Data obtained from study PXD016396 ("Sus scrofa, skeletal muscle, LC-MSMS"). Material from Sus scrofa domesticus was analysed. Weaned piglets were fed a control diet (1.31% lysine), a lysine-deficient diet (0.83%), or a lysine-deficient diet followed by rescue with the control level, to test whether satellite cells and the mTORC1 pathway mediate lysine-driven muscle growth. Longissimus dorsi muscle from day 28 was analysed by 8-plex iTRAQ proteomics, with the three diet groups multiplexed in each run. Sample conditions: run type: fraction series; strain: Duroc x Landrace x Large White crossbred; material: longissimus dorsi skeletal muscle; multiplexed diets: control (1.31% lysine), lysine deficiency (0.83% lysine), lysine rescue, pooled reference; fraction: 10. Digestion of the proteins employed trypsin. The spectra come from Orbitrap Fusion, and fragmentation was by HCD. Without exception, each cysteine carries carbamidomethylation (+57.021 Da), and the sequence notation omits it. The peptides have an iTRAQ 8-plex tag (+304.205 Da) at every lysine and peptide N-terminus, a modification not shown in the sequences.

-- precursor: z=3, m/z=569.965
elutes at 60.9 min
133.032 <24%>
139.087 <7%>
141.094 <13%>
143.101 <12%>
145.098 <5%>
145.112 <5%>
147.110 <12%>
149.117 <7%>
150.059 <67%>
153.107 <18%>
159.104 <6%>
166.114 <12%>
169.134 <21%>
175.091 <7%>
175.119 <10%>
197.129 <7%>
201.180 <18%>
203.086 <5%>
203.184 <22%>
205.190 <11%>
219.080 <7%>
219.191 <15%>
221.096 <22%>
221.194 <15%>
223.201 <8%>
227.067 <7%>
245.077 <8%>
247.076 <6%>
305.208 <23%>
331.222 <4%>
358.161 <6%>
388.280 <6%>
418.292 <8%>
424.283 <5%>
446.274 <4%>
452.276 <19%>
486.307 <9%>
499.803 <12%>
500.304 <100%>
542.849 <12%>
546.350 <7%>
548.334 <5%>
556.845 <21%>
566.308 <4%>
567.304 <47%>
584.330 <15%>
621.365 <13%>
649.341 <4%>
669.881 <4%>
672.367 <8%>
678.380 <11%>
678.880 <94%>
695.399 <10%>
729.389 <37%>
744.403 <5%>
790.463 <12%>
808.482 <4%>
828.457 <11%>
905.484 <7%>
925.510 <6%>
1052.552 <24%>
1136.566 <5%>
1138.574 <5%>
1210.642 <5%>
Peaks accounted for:
| m/z | ion |
|---|---|
| 150.059 | y1 |
| 221.096 | y2 |
| 452.276 | b1 |
| 567.304 | b2 |
| 500.304 | b3++ |
| 556.845 | b4++ |
| 621.365 | b5++ |
| 678.880 | b6++ |
| 744.403 | b7++ |
| 203.086 | y2-H2O |
| 548.334 | b4-NH3++ |
| 669.881 | b6-H2O++ |
| 424.283 | a1 |
| 227.067 | int. ED-H2O |
| 245.077 | int. ED |
| 358.161 | int. IED |
| 305.208 | tag ion |
Peptide matches:
#1 FDKIEDMAM, 0.99
Share of listed intensity explained: 48%
Neutral mass: 1706.873 Da
Termini: one end was not made by the enzyme
Order taken from the database: none